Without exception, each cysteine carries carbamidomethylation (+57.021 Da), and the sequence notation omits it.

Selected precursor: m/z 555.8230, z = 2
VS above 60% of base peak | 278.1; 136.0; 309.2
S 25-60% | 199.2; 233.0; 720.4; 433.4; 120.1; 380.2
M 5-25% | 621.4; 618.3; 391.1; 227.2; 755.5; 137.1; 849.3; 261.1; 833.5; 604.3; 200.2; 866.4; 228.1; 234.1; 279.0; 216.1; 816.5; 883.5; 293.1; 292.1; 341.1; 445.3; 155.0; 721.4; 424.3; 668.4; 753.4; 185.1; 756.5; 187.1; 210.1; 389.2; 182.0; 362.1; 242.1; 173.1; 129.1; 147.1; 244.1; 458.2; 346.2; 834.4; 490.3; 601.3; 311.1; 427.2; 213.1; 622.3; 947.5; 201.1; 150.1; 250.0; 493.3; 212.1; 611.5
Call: YNIVQLAPGK[Label:13C(6)15N(2)]
Reliability: near certain, 99%
Close rivals: none
Modified residues: a heavy SILAC label on K10 | Chemical formula: C45[13C]6H83N11[15N]2O14 | Calculated mass: 1109.6324 Da | Error: -0.9 ppm | Share of listed intensity explained: 40% | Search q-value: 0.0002 | Protein: Guanine nucleotide exchange factor SRM1 (SRM1, P21827) | Protein positions: 221-230 | Precursor neutral mass: 1109.631 Da
Labelled peaks: [(155.0, "y1"), (212.1, "y2"), (250.0, "a2"), (261.1, "b2-NH3"), (278.1, "b2"), (292.1, "y3-NH3"), (309.2, "y3"), (311.1, "y6^2+"), (380.2, "y4"), (391.1, "b3"), (490.3, "b4"), (493.3, "y5"), (604.3, "y6-NH3"), (618.3, "b5"), (621.4, "y6"), (622.3, "y6 isotope"), (720.4, "y7"), (721.4, "y7 isotope"), (816.5, "y8-NH3"), (833.5, "y8"), (834.4, "y8 isotope"), (947.5, "y9")]

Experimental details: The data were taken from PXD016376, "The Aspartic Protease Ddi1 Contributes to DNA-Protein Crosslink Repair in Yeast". This sample is of Saccharomyces cerevisiae origin. Sample details: material: chromatin fraction. enzyme=trypsin. Spectra from Orbitrap Fusion, fragmentation method HCD. Low-resolution MS/MS; allow 0.5 m/z on fragment masses.